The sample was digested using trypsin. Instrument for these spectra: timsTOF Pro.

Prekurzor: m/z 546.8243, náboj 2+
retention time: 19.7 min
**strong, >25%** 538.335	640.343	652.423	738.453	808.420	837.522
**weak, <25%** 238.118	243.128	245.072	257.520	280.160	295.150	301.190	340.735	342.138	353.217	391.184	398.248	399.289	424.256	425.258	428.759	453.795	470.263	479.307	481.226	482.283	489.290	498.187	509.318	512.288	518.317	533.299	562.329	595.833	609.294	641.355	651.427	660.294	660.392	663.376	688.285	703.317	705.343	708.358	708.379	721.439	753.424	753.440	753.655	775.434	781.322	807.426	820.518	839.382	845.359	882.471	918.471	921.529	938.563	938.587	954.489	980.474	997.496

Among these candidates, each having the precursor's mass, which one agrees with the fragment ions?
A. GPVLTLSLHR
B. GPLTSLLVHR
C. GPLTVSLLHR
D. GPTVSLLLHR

GPTVSLLLHR, listed as D.

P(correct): 99%
Fragment assignments: 238.118 is b3-H2O | 295.150 is y2-NH3 | 425.258 is y3 | 509.318 is y9-H2O 2+ | 518.317 is y9 2+ | 538.335 is y4 | 651.427 is y5 | 721.439 is y6-NH3 | 738.453 is y6 | 837.522 is y7 | 921.529 is y8-NH3 | 938.587 is y8